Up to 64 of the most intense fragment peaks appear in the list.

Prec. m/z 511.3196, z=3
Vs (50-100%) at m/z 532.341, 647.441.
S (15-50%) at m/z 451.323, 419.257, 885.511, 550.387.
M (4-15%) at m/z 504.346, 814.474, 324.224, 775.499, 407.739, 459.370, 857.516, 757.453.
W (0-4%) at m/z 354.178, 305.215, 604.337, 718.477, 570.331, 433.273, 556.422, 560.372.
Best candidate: [TMTpro]-NIPQGAPVK[TMTpro] 0.99
Chemical formula: C57[13C]14H120N14[15N]4O18
Mass error: -0.6 ppm
Share of listed intensity explained: 95%
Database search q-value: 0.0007
From protein: NAD(P) transhydrogenase, mitochondrial (NNT, Q13423)
Neutral mass: 1530.937 Da
Order not shown by the fragments: P3-Q4
Ions assigned: 305.215 (tag ion), 324.224 (y3++), 354.178 (internal-PQGA), 419.257 (b1), 451.323 (y1), 504.346 (a2), 532.341 (b2), 550.387 (y2), 647.441 (y3), 718.477 (y4), 757.453 (b4), 775.499 (y5), 814.474 (b5), 857.516 (a6), 885.511 (b6)

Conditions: The sample was prepared from Homo sapiens. Sample details: run type: fraction series; extract: whole proteome (no phospho-enrichment); tmt channels: vehicle (DMSO) or ALK inhibitor (AL1), monoculture or coculture with fibroblasts, 4 replicates each; fraction: 17. The digestion used trypsin. Note that the instrument was Q Exactive.